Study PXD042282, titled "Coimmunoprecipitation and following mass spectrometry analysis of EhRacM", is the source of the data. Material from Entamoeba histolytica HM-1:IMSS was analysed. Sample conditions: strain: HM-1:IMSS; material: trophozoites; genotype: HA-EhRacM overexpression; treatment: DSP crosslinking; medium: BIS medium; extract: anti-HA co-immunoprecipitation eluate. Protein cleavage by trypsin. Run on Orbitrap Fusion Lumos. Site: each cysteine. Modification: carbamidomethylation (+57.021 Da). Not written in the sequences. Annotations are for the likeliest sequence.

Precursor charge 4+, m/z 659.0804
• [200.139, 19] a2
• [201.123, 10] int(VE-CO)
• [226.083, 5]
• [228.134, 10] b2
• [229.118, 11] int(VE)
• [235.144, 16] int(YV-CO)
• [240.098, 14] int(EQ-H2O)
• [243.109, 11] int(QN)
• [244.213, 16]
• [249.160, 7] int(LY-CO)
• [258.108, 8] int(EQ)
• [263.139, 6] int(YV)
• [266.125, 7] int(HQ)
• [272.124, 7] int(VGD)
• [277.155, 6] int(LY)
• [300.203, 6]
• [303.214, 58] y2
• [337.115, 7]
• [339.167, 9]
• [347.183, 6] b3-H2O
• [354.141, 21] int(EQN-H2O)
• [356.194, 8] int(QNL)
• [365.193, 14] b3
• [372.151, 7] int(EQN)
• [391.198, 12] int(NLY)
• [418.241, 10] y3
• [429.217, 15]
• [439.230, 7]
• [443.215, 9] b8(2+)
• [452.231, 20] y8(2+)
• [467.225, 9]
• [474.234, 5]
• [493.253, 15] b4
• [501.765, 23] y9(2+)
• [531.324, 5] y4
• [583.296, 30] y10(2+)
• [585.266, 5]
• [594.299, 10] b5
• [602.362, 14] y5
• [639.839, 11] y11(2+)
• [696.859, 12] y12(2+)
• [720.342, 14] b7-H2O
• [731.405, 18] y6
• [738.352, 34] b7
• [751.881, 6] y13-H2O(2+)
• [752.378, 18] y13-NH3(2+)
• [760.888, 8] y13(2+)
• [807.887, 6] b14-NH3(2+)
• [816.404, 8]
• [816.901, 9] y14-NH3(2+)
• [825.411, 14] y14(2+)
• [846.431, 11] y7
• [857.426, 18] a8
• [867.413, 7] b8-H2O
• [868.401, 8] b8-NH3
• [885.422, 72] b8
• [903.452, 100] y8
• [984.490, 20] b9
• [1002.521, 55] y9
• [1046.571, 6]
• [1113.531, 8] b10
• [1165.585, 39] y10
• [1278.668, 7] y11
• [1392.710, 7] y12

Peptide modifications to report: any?
Nope.

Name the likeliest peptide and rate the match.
{"NLHQTSGFVEQNLYVGDEAIDKR": "almost certain, 99%"}

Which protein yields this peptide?
Actin, putative (EHI_008780, C4M0P2), residues 454 to 476.